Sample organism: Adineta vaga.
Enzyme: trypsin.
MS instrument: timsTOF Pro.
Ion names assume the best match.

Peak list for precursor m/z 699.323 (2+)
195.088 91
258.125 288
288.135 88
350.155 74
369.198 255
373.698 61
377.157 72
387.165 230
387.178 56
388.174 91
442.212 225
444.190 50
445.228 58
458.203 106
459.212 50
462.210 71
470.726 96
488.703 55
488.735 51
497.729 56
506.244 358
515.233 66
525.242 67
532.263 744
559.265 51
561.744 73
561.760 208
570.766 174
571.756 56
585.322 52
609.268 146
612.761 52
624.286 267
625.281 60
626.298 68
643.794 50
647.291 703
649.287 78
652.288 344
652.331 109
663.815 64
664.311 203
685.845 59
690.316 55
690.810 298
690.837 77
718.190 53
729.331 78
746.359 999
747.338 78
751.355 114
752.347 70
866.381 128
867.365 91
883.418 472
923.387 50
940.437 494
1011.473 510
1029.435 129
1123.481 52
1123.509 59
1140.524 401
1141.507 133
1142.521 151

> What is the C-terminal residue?
That is arginine (R).

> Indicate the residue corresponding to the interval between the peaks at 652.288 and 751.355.
A difference of 99.067 is observed; it matches valine (V), residue mass 99.068.

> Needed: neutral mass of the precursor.
The value is 1396.631 Da, the product of (m/z − 1.00728) and 2.

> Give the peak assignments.
369.198 y3, 532.263 y4, 647.291 y5, 746.359 y6, 883.418 y7, 442.212 y7²⁺, 940.437 y8, 470.726 y8²⁺, 1011.473 y9, 506.244 y9²⁺, 1140.524 y10, 570.766 y10²⁺, 663.815 y11²⁺, 258.125 b2, 387.165 b3, 458.203 b4, 515.233 b5, 652.288 b6, 751.355 b7, 866.381 b8, 1029.435 b9, 729.331 y6-NH3, 462.210 y8-NH3²⁺, 497.729 y9-NH3²⁺, 1123.481 y10-NH3, 561.760 y10-H2O²⁺, 624.286 a6, 690.316 precursor-H2O²⁺, 690.810 precursor-NH3²⁺, 195.088 internal GH, 444.190 internal WEAG

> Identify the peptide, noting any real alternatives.
AWEAGHVDYHGR (prob. 99%)